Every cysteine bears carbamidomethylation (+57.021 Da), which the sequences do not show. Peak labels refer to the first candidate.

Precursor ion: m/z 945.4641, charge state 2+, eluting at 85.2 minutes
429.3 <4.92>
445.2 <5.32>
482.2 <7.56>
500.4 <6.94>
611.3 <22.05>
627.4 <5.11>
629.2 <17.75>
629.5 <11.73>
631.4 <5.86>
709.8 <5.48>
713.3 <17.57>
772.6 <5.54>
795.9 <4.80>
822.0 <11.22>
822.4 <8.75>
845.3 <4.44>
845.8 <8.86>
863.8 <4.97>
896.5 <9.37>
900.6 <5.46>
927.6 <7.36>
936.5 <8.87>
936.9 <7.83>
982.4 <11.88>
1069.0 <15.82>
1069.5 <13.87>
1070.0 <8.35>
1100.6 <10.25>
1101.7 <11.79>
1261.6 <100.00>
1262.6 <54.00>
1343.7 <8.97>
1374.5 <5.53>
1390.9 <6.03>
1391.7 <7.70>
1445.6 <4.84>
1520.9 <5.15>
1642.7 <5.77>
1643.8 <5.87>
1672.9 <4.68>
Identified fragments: 445.2 is y4, 1261.6 is y12, 631.4 is y12²⁺, 1390.9 is y13 +E, 795.9 is y15²⁺ +AE, 845.8 is y16²⁺ +V, 500.4 is b5, 629.2 is b6 +E, 1374.5 is b13, 1445.6 is b14 +A, 482.2 is b5-H2O, 611.3 is b6-H2O, 936.5 is parent-H2O²⁺, 1262.6 is y12 iso1
Proposed peptides: {"TVVAEEPPFDSMAAVQAK": "90%"}
PTMs: none | Chemical formula: C83H132N20O28S | Monoisotopic mass: 1888.9241 Da | Bonds covered: 6 of 17 | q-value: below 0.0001 | From protein: Calmodulin (AB1Y20_018099, A0AB34JND5) | Protein's organism: Prymnesium parvum

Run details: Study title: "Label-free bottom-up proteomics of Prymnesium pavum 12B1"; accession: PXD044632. Organism of origin: Prymnesium parvum. Sample conditions: strain: 12B1; material: lyophilized cell pellet; extract: tryptic peptides (urea/SDS lysate). Digestion protease: trypsin. Fragmentation by CID; spectra measured on Orbitrap Fusion. Fragment m/z values are accurate only to about 0.5.